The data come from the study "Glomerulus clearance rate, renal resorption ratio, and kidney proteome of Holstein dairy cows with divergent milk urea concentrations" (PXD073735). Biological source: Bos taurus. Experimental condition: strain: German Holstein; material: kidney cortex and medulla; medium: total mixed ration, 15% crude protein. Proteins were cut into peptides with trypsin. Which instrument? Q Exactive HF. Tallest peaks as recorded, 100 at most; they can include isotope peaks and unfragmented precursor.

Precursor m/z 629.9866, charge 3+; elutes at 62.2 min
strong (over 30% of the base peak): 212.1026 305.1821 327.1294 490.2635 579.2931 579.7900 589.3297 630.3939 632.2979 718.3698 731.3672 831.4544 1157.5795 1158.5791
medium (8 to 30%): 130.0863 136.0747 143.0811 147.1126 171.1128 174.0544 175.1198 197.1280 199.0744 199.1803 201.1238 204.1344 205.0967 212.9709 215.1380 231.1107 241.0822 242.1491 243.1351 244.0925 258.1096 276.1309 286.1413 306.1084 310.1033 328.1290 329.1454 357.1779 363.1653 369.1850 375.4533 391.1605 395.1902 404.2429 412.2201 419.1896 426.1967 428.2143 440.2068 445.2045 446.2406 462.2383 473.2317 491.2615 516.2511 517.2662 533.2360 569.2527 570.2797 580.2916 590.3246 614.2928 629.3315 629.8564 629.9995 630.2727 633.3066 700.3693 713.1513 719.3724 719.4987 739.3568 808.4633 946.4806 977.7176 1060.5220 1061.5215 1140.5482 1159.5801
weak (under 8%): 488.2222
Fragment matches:
147.11: y_1
204.13: y_2
305.18: y_3
490.26: y_5
589.33: y_6
718.37: y_7
831.45: y_8
946.48: y_9
1060.52: y_10
1157.58: y_11
579.29: y_11(2+)
143.08: b_2
242.15: b_3
357.18: b_4
428.21: b_5
632.30: b_7
731.37: b_8
130.09: y_1-NH3
473.23: y_5-NH3
700.37: y_7-H2O
1140.55: y_11-NH3
570.28: y_11-H2O(2+)
614.29: b_7-H2O
171.11: internal-AV
197.13: internal-VP
205.10: internal-GF
212.10: internal-PN
215.14: internal-LQ(+0.98)-CO
243.14: internal-LQ(+0.98)
244.09: internal-DAG
286.14: internal-AVD
327.13: internal-PND
391.16: internal-DAGF
426.20: internal-VPND
569.25: internal-PNDLQ(+0.98)
579.79: y_11(2+) iso1
580.29: y_11(2+) iso2
633.31: b_7 iso1
719.37: y_7 iso1
1061.52: y_10 iso1
1158.58: y_11 iso1
1159.58: y_11 iso2
Peptide: AAVDAGFVPNDLQ(+0.98)VGQTGK
Probability correct: 0.99
Not ruled out: none found
PTMs: deamidation on Q13
Formula: C82H130N22O29
Matched intensity: 69%
Bond coverage: 15 of 18
Source protein: Electron transfer flavoprotein subunit alpha (ETFA, F1MWR3)
Residues: 250-268
Organism: Bos taurus
Measured neutral mass: 1886.938 Da